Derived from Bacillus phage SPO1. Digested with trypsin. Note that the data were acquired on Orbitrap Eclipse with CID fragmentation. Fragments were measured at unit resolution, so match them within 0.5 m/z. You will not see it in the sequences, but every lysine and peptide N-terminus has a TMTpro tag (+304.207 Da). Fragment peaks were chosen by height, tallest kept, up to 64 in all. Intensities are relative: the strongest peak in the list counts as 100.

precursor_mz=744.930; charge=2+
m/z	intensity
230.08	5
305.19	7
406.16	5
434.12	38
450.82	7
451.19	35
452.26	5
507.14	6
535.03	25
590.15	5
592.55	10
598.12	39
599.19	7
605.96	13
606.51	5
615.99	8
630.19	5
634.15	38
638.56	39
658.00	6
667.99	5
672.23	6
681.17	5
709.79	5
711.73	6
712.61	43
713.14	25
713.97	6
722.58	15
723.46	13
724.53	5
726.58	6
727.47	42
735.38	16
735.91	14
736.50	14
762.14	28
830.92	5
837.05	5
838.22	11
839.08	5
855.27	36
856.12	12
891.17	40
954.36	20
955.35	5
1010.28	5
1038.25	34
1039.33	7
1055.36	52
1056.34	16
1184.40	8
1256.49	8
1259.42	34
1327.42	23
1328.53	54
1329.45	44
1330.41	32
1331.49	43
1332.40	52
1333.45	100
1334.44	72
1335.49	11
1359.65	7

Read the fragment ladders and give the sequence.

For precursor m/z 744.930 and charge 2+: neutral mass 1487.845 Da.

With water plus a proton (19.018) as the starting point, the y ladder from the C-terminus reads:
y1 451.19: +432.17 = K(+304.21)
y2 598.12: +146.93 = F
y3 727.47: +129.35 = E
y4 855.27: +127.80 = Q
y5 954.36: +99.09 = V
y6 1055.36: +101.00 = T
From the last y ion to the whole peptide (MH+): 433.49 = E with the terminal +304.21

Stepping through the b ions from the N-terminus, beginning from a proton (1.007):
b1 434.12: +433.11 = E with the terminal +304.21
b2 535.03: +100.91 = T
b3 634.15: +99.12 = V
b4 762.14: +127.99 = Q
b5 891.17: +129.03 = E
b6 1038.25: +147.08 = F
From the end of the b ladder to the whole peptide (MH+, less water): 432.59 = K(+304.21)

Matched peptide: ETVQEFK. Calculated mass: 1487.848 Da.

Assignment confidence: 0.99
Labelled peaks: 406.16: a1 | 434.12: b1 | 451.19: y1 | 452.26: y1 M+1 | 507.14: a2 | 535.03: b2 | 598.12: y2 | 599.19: y2 M+1 | 605.96: a3 | 615.99: b3-H2O | 634.15: b3 | 727.47: y3 | 735.91: prec-H2O++ | 762.14: b4 | 838.22: y4-NH3 | 839.08: y4-NH3 M+1 | 855.27: y4 | 856.12: y4 M+1 | 891.17: b5 | 954.36: y5 | 955.35: y5 M+1 | 1010.28: a6 | 1038.25: b6 | 1039.33: b6 M+1 | 1055.36: y6 | 1056.34: y6 M+1